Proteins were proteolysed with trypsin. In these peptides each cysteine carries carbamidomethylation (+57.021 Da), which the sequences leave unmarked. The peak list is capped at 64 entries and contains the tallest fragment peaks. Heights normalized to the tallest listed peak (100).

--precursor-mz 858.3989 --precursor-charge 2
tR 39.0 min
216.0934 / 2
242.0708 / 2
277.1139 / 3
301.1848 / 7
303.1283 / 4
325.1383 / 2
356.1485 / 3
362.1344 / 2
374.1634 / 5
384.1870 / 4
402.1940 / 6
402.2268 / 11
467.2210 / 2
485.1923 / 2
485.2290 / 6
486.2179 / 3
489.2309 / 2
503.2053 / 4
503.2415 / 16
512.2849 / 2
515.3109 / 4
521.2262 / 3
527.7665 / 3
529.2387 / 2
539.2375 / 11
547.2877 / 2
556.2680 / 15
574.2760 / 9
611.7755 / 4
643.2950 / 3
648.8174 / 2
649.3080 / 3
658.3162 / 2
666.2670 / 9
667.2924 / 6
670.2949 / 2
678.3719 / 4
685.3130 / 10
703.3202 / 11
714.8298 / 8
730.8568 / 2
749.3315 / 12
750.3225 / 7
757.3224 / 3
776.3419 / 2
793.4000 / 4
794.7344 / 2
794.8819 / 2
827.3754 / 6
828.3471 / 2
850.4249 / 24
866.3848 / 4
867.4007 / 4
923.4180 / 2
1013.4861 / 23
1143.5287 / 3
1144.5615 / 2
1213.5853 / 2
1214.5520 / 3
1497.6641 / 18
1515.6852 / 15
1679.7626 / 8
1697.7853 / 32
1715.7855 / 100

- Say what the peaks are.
  301.1848 y3 +GPK, 402.2268 y4 +T, 515.3109 y5 +I, 678.3719 y6 +Y, 793.4000 y7 +D, 850.4249 y8 +G, 1013.4861 y9 +Y, 1213.5853 y11 +AE, 714.8298 y13++ +NT, 1515.6852 y14 +S, 402.1940 b4, 503.2415 b5 +T, 574.2760 b6 +A, 703.3202 b7 +E, 866.3848 b8 +Y, 923.4180 b9 +G, 649.3080 y12-NH3++, 1497.6641 y14-H2O, 749.3315 y14-H2O++, 384.1870 b4-H2O, 485.2290 b5-H2O, 486.2179 b5-NH3, 556.2680 b6-H2O, 685.3130 b7-H2O, 303.1283 int SNT, 374.1634 int SNTA

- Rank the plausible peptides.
  SISNTAEYGDYITGPK (99%)

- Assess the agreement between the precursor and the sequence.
  Taking 858.4098 as the calculated m/z, the error equals -12.7 ppm.